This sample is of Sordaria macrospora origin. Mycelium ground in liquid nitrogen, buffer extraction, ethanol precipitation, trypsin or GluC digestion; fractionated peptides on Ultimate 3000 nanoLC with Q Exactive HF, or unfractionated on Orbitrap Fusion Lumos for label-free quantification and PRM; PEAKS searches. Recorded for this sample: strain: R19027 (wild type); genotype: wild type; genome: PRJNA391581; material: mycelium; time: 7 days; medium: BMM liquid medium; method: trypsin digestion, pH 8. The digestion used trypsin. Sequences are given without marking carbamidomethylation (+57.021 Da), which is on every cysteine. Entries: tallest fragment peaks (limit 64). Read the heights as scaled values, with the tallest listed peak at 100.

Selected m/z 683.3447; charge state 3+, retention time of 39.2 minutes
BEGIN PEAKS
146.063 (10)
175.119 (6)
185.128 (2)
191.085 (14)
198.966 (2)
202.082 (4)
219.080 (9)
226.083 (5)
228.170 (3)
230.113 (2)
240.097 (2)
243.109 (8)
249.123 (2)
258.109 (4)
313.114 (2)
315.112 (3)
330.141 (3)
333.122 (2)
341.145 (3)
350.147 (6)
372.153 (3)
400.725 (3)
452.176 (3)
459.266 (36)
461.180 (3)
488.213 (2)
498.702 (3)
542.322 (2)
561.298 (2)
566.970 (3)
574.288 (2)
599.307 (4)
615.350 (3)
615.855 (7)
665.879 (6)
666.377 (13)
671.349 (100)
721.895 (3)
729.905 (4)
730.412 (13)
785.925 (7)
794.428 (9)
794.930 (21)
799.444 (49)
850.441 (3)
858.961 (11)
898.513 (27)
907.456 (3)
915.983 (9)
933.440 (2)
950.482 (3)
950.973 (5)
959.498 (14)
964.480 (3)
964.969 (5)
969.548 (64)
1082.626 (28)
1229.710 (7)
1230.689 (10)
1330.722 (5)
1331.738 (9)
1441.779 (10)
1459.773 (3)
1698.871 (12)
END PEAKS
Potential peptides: {"MSNQEQTFIAVKPDGVQR": "99%"}
Molecular formula: C87H142N26O29S; Theoretical neutral mass: 2047.0157 Da; Precursor mass error: -1.7 ppm; Explained intensity: 70%; Residues the ladder does not order: M1-S2, G15-Q17
What each peak is:
| m/z | ion |
|---|---|
| 175.119 | y1 |
| 459.266 | y4 |
| 574.288 | y5 |
| 671.349 | y6 |
| 799.444 | y7 |
| 898.513 | y8 |
| 969.548 | y9 |
| 1082.626 | y10 |
| 1229.710 | y11 |
| 615.350 | y11++ |
| 1330.722 | y12 |
| 665.879 | y12++ |
| 729.905 | y13++ |
| 794.428 | y14++ |
| 219.080 | b2 |
| 333.122 | b3 |
| 461.180 | b4 |
| 1441.779 | y13-NH3 |
| 785.925 | y14-NH3++ |
| 1698.871 | y15-NH3 |
| 950.482 | y17-NH3++ |
| 315.112 | b3-H2O |
| 191.085 | a2 |
| 185.128 | internal IA |
| 202.082 | internal SN |
| 228.170 | internal VK |
| 230.113 | internal QT |
| 240.097 | internal QE-H2O |
| 243.109 | internal NQ |
| 249.123 | internal TF |
| 258.109 | internal QE |
| 330.141 | internal SNQ |
| 372.153 | internal NQE |